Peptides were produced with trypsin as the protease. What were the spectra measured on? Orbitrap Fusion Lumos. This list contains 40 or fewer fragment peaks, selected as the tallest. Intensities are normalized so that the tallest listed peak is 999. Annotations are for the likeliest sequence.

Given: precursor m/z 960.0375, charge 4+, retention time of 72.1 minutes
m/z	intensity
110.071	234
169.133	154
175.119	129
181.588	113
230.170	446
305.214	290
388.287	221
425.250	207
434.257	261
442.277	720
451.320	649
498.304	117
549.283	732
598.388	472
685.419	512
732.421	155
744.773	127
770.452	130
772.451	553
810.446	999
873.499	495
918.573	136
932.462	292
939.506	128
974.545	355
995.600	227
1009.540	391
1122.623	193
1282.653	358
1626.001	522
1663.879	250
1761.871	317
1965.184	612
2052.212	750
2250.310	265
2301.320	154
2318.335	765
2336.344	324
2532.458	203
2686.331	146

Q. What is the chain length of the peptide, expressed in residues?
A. Residues: 24.

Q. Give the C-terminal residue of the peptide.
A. K, that is, lysine.

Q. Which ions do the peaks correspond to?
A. y1 +K(tmtpro) = 451.32; y2 +F = 598.39; y3 +S = 685.42; y4 +S = 772.45; y5 +T = 873.50; y6 +T = 974.55; b1 +(tmtpro)-E = 434.26; b3 +K(tmtpro)E = 995.60; b3 2+ = 498.30; b6 +PTK(tmtpro) = 1626.00; b8 2+ +PL = 918.57; b9 +E = 1965.18; b10 +S = 2052.21; b12 +PT = 2250.31; tag ion = 305.21

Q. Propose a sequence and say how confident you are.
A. (tmtpro)-EK(tmtpro)EPTK(tmtpro)PLESPTSPVSNETTSSFK(tmtpro) (99%)